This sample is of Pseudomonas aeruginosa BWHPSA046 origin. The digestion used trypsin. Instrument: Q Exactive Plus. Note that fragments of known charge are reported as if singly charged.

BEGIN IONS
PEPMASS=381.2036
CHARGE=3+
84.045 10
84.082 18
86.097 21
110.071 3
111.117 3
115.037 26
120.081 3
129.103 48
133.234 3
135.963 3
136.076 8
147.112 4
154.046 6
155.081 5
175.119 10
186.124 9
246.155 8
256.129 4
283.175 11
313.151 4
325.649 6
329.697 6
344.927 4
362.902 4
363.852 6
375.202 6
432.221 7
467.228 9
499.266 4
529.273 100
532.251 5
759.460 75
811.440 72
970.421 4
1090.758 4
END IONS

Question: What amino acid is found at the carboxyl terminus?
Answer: Arginine [R].

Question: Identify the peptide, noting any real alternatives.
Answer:
* QTTPGKPGEAR [confident]

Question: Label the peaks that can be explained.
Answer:
mz,ion
175.119,y1
246.155,y2
375.202,y3
432.221,y4
529.273,y5
811.440,y8
313.151,b3-H2O
467.228,b5-H2O
155.081,int PG
186.124,int GK
256.129,int TPG
283.175,int PGK
84.045,imm E-H2O
84.082,imm K-NH3

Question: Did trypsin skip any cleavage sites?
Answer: Missed cleavages: none.

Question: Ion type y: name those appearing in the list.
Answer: y1, y2, y3, y4, y5 and y8.

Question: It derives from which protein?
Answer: GTPase Obg (obg, Q9HVL8), residues 140 to 150.

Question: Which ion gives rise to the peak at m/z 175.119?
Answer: You are looking at y1 at m/z 175.119, which corresponds to the last residue (R), charge 1+.